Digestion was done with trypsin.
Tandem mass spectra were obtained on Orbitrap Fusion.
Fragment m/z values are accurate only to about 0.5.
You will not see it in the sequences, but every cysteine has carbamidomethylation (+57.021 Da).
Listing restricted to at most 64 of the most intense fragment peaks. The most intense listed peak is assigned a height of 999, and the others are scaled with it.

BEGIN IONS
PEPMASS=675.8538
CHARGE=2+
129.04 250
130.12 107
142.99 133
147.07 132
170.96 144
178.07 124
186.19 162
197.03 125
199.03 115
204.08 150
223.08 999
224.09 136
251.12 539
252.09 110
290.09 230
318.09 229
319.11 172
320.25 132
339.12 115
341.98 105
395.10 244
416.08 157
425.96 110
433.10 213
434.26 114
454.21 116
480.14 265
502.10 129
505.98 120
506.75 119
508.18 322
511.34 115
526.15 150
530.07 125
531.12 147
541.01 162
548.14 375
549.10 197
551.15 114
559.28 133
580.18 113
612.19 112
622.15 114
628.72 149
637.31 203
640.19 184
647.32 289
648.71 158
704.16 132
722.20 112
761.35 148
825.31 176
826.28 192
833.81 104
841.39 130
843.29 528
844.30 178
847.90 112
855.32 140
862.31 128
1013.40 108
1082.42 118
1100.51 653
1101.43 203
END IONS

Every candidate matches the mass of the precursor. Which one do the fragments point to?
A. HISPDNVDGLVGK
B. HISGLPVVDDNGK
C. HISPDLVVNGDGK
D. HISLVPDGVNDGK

The peptide is HISGLPVVDDNGK (B).

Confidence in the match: firm, 99%
Annotation: 147.07 (y1) | 204.08 (y2) | 318.09 (y3) | 433.10 (y4) | 548.14 (y5) | 647.32 (y6) | 843.29 (y8) | 1013.40 (y10) | 1100.51 (y11) | 251.12 (b2) | 395.10 (b4) | 508.18 (b5) | 129.04 (y1-H2O) | 416.08 (y4-NH3) | 531.12 (y5-NH3) | 825.31 (y8-H2O) | 826.28 (y8-NH3) | 1082.42 (y11-H2O) | 223.08 (a2) | 480.14 (a5) | 844.30 (y8 iso1) | 1101.43 (y11 iso1)